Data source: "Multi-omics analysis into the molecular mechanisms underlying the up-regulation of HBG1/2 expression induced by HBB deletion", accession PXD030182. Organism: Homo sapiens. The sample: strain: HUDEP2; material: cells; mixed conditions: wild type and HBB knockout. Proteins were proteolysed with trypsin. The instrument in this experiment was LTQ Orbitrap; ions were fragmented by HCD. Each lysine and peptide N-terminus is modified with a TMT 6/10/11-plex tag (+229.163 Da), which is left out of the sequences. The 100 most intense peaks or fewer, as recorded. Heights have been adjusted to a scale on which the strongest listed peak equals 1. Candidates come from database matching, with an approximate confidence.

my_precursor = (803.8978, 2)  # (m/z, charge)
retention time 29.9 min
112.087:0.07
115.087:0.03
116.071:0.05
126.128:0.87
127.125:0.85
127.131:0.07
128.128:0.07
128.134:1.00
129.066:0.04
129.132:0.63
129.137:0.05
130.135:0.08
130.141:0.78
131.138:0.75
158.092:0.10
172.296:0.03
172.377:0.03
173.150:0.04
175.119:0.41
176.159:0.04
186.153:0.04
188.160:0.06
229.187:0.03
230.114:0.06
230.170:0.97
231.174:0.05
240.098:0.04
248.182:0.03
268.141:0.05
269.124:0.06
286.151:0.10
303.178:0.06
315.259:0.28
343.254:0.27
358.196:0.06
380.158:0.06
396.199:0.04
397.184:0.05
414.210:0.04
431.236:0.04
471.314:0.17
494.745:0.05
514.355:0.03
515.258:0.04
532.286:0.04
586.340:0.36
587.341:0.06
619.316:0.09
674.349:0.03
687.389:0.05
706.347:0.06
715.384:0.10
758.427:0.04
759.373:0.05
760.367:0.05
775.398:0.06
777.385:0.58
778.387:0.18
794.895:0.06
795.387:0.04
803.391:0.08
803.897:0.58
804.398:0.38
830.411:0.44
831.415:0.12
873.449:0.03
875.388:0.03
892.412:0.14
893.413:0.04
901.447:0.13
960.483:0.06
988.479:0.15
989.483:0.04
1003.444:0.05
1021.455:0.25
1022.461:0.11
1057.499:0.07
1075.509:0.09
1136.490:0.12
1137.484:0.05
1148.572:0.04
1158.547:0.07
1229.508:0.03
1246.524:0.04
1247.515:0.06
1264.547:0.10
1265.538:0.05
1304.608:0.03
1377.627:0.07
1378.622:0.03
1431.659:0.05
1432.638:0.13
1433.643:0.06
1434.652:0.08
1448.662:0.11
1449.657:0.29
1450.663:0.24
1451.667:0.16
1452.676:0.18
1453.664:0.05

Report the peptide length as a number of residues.
12 amino acid residues.

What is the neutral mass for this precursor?
Subtract 1.00728 from the m/z and multiply the result by 2: 1605.781 Da.

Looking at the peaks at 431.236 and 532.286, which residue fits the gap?
The residue mass of threonine (T) is 101.048, which matches the gap of 101.050.

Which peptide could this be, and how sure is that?
LQDEDASSTQQR (near certain)

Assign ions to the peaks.
175.119 y1, 303.178 y2, 431.236 y3, 532.286 y4, 619.316 y5, 706.347 y6, 777.385 y7, 892.412 y8, 1021.455 y9, 1136.490 y10, 1264.547 y11, 343.254 b1, 471.314 b2, 586.340 b3, 715.384 b4, 830.411 b5, 901.447 b6, 988.479 b7, 1075.509 b8, 1304.608 b10, 158.092 y1-NH3, 286.151 y2-NH3, 414.210 y3-NH3, 515.258 y4-NH3, 759.373 y7-H2O, 875.388 y8-NH3, 1003.444 y9-H2O, 1246.524 y11-H2O, 1247.515 y11-NH3, 1057.499 b8-H2O, 1158.547 b9-H2O, 315.259 a1, 687.389 a4, 873.449 a6, 960.483 a7, 794.895 p-H2O 2+, 795.387 p-NH3 2+, 803.897 p 2+, 230.114 TQ internal, 112.087 imm R-NH3, 230.170 tag ion, 126.128 tag reporter, 127.125 tag reporter, 127.131 tag reporter, 128.128 tag reporter, 128.134 tag reporter, 129.132 tag reporter, 129.137 tag reporter, 130.135 tag reporter, 130.141 tag reporter, 131.138 tag reporter, 231.174 tag ion isotope, 587.341 b3 isotope, 778.387 y7 isotope, 804.398 p 2+ isotope, 831.415 b5 isotope, 893.413 y8 isotope, 989.483 b7 isotope, 1022.461 y9 isotope, 1137.484 y10 isotope